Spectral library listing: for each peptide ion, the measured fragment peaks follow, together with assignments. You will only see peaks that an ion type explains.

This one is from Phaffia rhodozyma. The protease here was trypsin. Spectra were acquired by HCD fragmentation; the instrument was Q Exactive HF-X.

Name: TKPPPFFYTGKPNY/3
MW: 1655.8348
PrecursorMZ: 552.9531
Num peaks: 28
120.081 37 imm F
136.076 100 imm Y
182.081 3 y1
212.139 6 b2-H2O
230.150 14 b2
261.157 4 b5++
287.170 6 internal TGK
296.122 3 y2
309.192 3 b3-H2O
342.182 3 internal PPF
376.150 5 y3-NH3
392.195 4 internal PFF
393.176 38 y3
407.230 3 b4-NH3
439.235 10 internal PPPF
450.235 4 internal YTGK
578.292 11 y5
586.302 8 internal PPPFF
651.349 6 b6-NH3
656.821 4 y11-H2O++
665.827 10 y11++
668.377 7 b6
679.341 19 y6
714.350 4 y12++
798.416 4 b7-NH3
815.444 4 b7
842.403 9 y7
989.472 4 y8
Assignment confidence: 99%

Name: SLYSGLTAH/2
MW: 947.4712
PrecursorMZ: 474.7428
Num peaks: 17
110.072 13 imm H
136.076 94 imm Y
156.077 35 y1
173.128 100 a2
201.123 27 b2
209.103 3 y2-H2O
223.108 7 internal YS-CO
227.114 15 y2
249.159 24 internal LY-CO
251.102 4 internal YS
277.154 4 internal LY
328.161 11 y3
466.230 30 prec-NH3++
498.267 12 y5
585.298 24 y6
730.350 4 y7-H2O
748.361 20 y7
Assignment confidence: 99%

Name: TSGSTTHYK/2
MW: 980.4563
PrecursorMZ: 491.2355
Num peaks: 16
110.071 79 imm H
129.102 89 y1-H2O
130.086 20 y1-NH3
136.076 58 imm Y
147.113 45 y1
161.092 100 a2
171.076 32 b2-H2O
189.087 60 b2
228.098 18 b3-H2O
310.175 25 y2
440.710 31 y8++
447.234 27 y3
649.330 19 y5
736.359 26 y6
793.383 99 y7
880.415 35 y8
Assignment confidence: 99%

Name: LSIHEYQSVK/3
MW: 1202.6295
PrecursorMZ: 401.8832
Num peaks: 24
110.072 40 imm H
129.102 23 y1-H2O
130.086 21 y1-NH3
136.076 6 imm Y
147.113 34 y1
173.128 59 a2
201.123 16 b2
246.181 16 y2
251.150 10 internal IH
267.109 10 internal HE
320.171 8 internal SIH-H2O
333.213 11 y3
338.182 13 internal SIH
437.209 6 y7-NH3++
444.245 6 y4-NH3
445.721 100 y7++
461.273 5 y4
467.224 6 internal SIHE
502.262 7 y8++
545.779 26 y9++
558.230 5 internal HEYQ
624.336 17 y5
753.378 27 y6
890.436 25 y7
Assignment confidence: 99%

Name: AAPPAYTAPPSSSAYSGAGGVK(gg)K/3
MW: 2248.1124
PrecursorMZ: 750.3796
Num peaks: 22
136.076 100 imm Y
143.081 13 b2
147.113 11 y1
186.087 12 internal GAG
240.134 11 b3
243.108 13 internal GAGG
266.150 12 internal APP
282.145 11 internal PPS
389.250 33 y2
409.229 19 y8++
429.210 11 internal PPAY
504.248 11 internal PAYTA
545.339 14 y4
601.298 66 internal PPAYTA
602.360 59 y5
673.398 23 y6
730.421 79 y7
743.370 12 b8
753.883 47 y15++
817.453 88 y8
980.514 37 y9
1051.550 15 y10
Assignment confidence: 90%
Other contenders: AAPPAYTAPPSSSAYSGAGGVKK(gg) - 5%